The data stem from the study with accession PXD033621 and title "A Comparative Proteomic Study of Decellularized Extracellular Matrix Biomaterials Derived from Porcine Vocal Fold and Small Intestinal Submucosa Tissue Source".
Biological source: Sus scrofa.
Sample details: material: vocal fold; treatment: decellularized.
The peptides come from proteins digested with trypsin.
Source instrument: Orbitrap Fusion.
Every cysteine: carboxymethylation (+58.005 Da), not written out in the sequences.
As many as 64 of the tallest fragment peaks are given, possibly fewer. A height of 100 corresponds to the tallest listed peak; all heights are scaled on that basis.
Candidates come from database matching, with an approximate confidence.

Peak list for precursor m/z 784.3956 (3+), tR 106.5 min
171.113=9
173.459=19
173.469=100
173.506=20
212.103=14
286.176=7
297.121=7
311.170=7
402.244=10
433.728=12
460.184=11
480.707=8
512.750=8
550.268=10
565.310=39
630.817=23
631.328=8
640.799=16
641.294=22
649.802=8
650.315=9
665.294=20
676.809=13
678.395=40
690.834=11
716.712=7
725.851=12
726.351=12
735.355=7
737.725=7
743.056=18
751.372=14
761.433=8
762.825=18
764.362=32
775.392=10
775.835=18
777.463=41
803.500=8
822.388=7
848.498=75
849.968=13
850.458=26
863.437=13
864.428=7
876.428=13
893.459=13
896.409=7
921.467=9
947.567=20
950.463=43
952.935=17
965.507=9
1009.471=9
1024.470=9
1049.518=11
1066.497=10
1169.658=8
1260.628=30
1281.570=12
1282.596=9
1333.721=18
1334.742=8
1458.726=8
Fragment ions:
y4+	550.268
y5+	665.294
y6+	764.362
y7+	863.437
y8+	950.463
y11+	1260.628
y11++	630.817
y13+	1458.726
b7-H2O+	775.392
First choice: LTGM[+15.9949]AFRVPTPNVSVVDLTCR with an M+1 precursor
Posterior probability: 60%
Alternative assignments: LTGM[+15.9949]AFRVPTPDVSVVDLTCR, probability 25%
The evidence is split between these peptides.
Observed mass: 2350.165 Da (M+1 peak)